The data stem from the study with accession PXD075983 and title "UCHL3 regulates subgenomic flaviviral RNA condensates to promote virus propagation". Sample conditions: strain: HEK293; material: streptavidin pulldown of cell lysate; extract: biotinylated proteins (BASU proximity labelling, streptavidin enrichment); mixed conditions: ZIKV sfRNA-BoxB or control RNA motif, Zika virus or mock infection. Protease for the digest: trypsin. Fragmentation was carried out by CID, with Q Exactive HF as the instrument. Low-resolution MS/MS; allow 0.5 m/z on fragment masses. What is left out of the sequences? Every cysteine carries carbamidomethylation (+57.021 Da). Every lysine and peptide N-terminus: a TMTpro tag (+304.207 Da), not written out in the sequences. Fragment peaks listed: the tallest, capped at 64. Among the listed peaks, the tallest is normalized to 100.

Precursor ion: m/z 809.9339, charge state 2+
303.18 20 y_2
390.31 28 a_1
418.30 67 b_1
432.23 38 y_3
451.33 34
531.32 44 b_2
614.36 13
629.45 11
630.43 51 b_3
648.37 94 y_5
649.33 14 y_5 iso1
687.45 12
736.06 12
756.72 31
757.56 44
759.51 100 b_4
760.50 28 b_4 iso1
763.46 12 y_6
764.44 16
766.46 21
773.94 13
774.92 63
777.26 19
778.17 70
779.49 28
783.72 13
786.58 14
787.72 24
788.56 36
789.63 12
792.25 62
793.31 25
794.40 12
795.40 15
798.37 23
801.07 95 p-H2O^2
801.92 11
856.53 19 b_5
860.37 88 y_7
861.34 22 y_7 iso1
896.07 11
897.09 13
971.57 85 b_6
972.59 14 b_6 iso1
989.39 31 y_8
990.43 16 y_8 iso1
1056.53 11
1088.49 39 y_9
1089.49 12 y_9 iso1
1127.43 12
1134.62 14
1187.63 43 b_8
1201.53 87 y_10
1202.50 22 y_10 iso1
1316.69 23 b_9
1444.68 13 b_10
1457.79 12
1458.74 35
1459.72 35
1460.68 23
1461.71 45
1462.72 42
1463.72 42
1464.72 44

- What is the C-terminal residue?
  It is arginine (R).

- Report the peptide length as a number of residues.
  Number of residues: 11.

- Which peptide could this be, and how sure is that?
  ILVEPDTDEQR (high)

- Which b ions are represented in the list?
  b1, b2, b3, b4, b5, b6, b8, b9 and b10.

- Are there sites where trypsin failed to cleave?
  No.

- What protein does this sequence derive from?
  DNA replication complex GINS protein SLD5 (GINS4, Q9BRT9), residues 182 to 192.

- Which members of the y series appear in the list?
  y2, y3, y5, y6, y7, y8, y9 and y10.